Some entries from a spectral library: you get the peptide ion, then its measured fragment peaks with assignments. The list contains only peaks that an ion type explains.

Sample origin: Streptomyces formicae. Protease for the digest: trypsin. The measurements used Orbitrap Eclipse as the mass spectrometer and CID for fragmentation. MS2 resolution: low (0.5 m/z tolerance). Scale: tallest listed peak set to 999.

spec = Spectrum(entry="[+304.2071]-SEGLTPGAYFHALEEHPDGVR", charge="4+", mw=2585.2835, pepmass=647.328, mass=np.array([543.2, 578.3, 579.3, 599.1, 630.3, 632.9, 691.4, 692.4, 704.0, 774.5, 785.4, 792.5, 793.4, 849.4, 898.0]), relInt=np.array([43, 59, 20, 999, 141, 175, 164, 33, 31, 23, 36, 243, 49, 67, 452]), annotation=["y5+", "b3+", "b3+ isotope", "y16+++", "y11++", "y17+++", "b4+", "b4+ isotope", "y12++", "b5-H2O+", "y13++", "b5+", "b5+ isotope", "y15++", "y16++"])
Confidence: 0.99

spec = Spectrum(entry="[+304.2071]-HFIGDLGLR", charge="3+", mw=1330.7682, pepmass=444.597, mass=np.array([221.6, 295.2, 345.2, 351.7, 372.2, 380.3, 414.3, 437.7, 458.3, 459.3, 494.4, 522.8, 573.3, 574.3, 589.4, 590.3, 630.4, 631.4, 743.4, 744.5, 890.5, 891.4]), relInt=np.array([95, 612, 91, 364, 41, 90, 304, 310, 198, 26, 60, 52, 86, 22, 247, 60, 999, 230, 209, 69, 24, 11]), annotation=["b1++", "b2++", "y3+", "b3++", "y7++", "b4++", "a1+", "b5++", "y4+", "y4+ isotope", "b6++", "b7++", "y5+", "y5+ isotope", "b2+", "b2+ isotope", "y6+", "y6+ isotope", "y7+", "y7+ isotope", "y8+", "y8+ isotope"])
Confidence: 0.99